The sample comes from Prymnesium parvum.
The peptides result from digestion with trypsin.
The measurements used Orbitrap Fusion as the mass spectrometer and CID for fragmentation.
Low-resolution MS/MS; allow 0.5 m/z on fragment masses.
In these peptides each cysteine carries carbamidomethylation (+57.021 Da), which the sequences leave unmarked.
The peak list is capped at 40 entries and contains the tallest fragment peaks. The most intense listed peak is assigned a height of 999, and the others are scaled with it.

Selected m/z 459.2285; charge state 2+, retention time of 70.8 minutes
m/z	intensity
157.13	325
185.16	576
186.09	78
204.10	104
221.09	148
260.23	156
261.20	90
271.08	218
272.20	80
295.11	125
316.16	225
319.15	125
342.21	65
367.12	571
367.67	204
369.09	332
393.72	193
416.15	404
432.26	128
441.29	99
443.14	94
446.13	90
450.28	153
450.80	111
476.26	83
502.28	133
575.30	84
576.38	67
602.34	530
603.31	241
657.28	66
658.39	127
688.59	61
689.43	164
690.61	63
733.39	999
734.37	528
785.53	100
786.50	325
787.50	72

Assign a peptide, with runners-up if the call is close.
* ALMWPDGK 0.99

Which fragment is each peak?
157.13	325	a2
185.16	576	b2
186.09	78	?
204.10	104	y2
221.09	148	?
260.23	156	?
261.20	90	?
271.08	218	?
272.20	80	?
295.11	125	?
316.16	225	b3
319.15	125	y3
342.21	65	?
367.12	571	y6^2
367.67	204	?
369.09	332	?
393.72	193	?
416.15	404	y4
432.26	128	?
441.29	99	?
443.14	94	?
446.13	90	?
450.28	153	p-H2O^2
450.80	111	?
476.26	83	?
502.28	133	b4
575.30	84	?
576.38	67	?
602.34	530	y5
603.31	241	y5 isotope
657.28	66	?
658.39	127	?
688.59	61	?
689.43	164	?
690.61	63	?
733.39	999	y6
734.37	528	y6 isotope
785.53	100	?
786.50	325	?
787.50	72	?

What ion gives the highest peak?
Identity of m/z 733.39: y6 - the last 6 residues (MWPDGK), charge 1+.

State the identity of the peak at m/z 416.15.
m/z 416.15 is assigned as y4, that is, the last 4 residues (PDGK), charge 1+.